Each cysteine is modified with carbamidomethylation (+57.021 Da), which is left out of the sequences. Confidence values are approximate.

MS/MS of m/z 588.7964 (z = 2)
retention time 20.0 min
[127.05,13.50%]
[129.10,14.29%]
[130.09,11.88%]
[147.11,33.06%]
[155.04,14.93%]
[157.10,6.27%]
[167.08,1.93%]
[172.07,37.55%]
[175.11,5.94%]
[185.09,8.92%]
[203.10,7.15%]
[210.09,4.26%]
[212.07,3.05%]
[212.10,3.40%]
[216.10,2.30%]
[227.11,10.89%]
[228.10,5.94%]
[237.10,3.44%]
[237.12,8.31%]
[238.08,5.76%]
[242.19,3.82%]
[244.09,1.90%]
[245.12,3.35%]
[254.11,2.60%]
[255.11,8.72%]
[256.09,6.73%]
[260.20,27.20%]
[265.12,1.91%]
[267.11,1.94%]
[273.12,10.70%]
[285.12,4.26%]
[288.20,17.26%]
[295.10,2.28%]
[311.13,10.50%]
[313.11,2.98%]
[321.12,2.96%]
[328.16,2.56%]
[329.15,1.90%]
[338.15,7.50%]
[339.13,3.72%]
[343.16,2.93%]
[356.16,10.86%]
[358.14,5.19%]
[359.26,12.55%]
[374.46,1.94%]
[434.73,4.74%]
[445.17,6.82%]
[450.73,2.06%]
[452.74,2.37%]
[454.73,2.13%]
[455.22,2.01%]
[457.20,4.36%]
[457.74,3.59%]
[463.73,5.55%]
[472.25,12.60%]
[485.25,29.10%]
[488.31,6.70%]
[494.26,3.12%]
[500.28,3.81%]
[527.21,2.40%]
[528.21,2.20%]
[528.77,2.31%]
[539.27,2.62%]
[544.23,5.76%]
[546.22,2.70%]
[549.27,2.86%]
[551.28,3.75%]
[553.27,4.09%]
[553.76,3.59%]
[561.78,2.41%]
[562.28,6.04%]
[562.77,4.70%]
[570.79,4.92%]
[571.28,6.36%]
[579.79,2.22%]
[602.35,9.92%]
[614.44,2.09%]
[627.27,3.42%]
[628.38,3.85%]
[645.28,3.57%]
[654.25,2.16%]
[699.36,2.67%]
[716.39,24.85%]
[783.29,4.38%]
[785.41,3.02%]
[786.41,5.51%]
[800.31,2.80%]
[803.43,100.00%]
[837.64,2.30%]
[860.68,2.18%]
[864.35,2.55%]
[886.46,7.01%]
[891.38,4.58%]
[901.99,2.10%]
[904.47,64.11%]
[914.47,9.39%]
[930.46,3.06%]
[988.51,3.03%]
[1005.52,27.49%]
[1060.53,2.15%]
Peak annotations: y7 803.43, y8 904.47, b2 172.07, y1 147.11, y9 1005.52, y2 260.20, y6 716.39, b2-NH3 155.04, y1-H2O 129.10, y3 359.26, y1-NH3 130.09, b4-H2O 356.16, b3 273.12, y5 602.35, int. TT-H2O 185.09, b3-H2O 255.11, int. TT 203.10, y8-H2O 886.46, int. SNNE 445.17, b3-NH3 256.09, y4 488.31, int. TT-CO 175.11, int. NNE 358.14, int. NNEV 457.20, y2-H2O 242.19, y10-H2O²⁺ 551.28, a3 245.12, y9-H2O²⁺ 494.26, y7-H2O 785.41, int. NEV 343.16, b8-H2O 800.31, y6-NH3 699.36, y8²⁺ 452.74, int. NT 216.10, p-H2O²⁺ 579.79, int. NE 244.09
Peptide candidates:
1. GNTTSNNEVLK, probability 99%
Elemental formula: C47H81N15O20 | Precursor mass error: +0.0 ppm | Share of listed intensity explained: 62% | Cleavages seen: 9 of 10 | Source protein: Hypothetical lipoprotein (Fjoh_5006, A5F9W8) | Residues: 54-64 | Protein's organism: Flavobacterium johnsoniae | Observed mass: 1175.578 Da | Specificity: one end was not made by the enzyme | Order taken from the database: G1-N2

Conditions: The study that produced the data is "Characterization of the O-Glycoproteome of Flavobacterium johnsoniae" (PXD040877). Organism(s): Flavobacterium johnsoniae UW101. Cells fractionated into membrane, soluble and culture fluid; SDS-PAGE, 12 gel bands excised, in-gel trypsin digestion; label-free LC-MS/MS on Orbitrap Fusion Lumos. Recorded for this sample: strain: UW101; extract: SDS-PAGE gel bands, trypsin digest. The protease used was trypsin. Spectrometer: Orbitrap Fusion Lumos.